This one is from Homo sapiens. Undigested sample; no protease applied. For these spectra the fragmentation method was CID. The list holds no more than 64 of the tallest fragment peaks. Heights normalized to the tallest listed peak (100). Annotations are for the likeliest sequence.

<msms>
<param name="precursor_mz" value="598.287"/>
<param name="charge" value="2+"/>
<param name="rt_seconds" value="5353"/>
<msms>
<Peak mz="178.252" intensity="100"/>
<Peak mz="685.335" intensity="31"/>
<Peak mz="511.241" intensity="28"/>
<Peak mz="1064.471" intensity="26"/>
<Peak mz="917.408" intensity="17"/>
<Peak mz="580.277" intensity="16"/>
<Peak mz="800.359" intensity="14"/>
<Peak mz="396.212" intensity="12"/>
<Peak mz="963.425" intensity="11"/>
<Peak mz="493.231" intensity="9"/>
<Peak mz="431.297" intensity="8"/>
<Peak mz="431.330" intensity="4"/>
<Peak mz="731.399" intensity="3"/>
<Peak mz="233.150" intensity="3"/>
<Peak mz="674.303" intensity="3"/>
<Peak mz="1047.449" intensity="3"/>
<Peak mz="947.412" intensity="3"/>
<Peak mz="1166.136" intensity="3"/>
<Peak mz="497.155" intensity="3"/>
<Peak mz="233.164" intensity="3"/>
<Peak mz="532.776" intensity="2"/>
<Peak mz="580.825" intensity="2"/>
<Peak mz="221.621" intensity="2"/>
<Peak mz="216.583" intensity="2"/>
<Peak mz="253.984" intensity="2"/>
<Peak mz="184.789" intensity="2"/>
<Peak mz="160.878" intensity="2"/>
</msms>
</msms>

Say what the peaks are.
y(2) +TL at 233.150, y(3) +Y at 396.212, y(4) +D at 511.241, y(5) +Y at 674.303, b(5) at 685.335, b(6) +D at 800.359, b(7) +Y at 963.425, b(8) +T at 1064.471, y(4)-18 at 493.231, y(7)-18 at 917.408, b(8)-17 at 1047.449, a(2) at 233.164

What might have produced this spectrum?
FLFNYDYTL [99%]